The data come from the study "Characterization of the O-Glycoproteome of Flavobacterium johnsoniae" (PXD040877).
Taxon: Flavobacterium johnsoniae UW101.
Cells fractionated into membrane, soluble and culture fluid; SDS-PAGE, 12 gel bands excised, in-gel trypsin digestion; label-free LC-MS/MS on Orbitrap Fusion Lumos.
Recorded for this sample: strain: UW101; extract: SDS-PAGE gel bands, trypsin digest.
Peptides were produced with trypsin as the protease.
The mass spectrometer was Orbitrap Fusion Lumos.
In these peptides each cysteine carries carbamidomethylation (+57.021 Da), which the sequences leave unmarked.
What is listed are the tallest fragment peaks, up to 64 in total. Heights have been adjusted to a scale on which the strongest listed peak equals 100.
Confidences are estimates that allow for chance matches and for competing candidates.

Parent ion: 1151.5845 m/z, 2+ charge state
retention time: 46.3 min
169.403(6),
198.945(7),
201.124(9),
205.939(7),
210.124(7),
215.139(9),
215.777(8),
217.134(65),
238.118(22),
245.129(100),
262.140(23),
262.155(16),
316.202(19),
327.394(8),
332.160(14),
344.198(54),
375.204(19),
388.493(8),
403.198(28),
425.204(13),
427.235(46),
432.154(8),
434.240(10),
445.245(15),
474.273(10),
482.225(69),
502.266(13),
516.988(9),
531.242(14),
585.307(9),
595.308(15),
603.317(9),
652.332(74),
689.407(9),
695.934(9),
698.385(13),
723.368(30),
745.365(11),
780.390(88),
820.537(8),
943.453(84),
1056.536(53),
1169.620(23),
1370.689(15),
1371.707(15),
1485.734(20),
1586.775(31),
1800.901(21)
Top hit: ASPFVTLTDSNILYGAGIGYDK (near certain)
Mods: none | Molecular formula: C105H160N24O34 | Error: +0.7 ppm | Matched intensity: 80% | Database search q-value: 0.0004 | Measured neutral mass: 2301.154 Da | Cleavage: one end was not made by the enzyme | Stretches of unproven order: A1-F4, S10-N11, D21-K22
Annotation: 262.140 (y2); 425.204 (y3); 482.225 (y4); 595.308 (y5); 652.332 (y6); 723.368 (y7); 780.390 (y8); 943.453 (y9); 1056.536 (y10); 1169.620 (y11); 1370.689 (y13); 1485.734 (y14); 1586.775 (y15); 1800.901 (y17); 403.198 (b4); 502.266 (b5); 603.317 (b6); 238.118 (b3-H2O); 698.385 (b7-H2O); 375.204 (a4); 474.273 (a5); 201.124 (internal VT); 215.139 (internal TL); 217.134 (internal PF-CO); 245.129 (internal PF); 332.160 (internal SPF); 344.198 (internal PFV); 445.245 (internal PFVT)